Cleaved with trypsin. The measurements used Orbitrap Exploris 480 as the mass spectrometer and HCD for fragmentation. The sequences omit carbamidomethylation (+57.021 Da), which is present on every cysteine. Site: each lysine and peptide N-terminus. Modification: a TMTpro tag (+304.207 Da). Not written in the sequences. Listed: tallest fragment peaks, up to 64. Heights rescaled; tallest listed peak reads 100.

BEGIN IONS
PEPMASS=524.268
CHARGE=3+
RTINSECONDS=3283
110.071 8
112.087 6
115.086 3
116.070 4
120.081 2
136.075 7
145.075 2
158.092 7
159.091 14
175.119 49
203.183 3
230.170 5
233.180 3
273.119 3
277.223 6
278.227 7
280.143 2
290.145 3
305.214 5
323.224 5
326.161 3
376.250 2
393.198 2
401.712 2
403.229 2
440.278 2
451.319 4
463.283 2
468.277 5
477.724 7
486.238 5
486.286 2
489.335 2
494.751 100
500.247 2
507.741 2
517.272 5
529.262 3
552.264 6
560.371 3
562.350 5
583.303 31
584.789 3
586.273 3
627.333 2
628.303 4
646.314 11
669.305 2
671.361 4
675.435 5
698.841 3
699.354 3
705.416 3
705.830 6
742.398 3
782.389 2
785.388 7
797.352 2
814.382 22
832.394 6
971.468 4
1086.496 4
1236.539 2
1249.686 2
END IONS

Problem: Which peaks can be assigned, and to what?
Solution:
175.12	y1
290.15	y2
403.23	y3
517.27	y4
646.31	y5
401.71	y6++
494.75	y7++
552.26	y8++
468.28	b1
583.30	b2
584.79	b6++
698.84	b8++
158.09	y1-NH3
273.12	y2-NH3
500.25	y4-NH3
628.30	y5-H2O
785.39	y6-NH3
393.20	y6-NH3++
971.47	y7-NH3
486.24	y7-NH3++
1086.50	y8-NH3
440.28	a1
586.27	WREN internal
112.09	Imm-R-NH3
136.08	Imm-Y
159.09	Imm-W
305.21	cleaved tag

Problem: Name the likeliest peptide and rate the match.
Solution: {"YN[Deamidated]WRENLDR": "99%"}

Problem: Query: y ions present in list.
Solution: y1, y2, y3, y4, y5, y6, y7 and y8.

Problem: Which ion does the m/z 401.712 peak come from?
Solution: m/z 401.712 = y6++; the last 6 residues (RENLDR), charge 2+.

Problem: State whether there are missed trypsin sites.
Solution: 1, located after R4.

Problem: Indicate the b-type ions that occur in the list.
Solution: b1, b2, b6 and b8.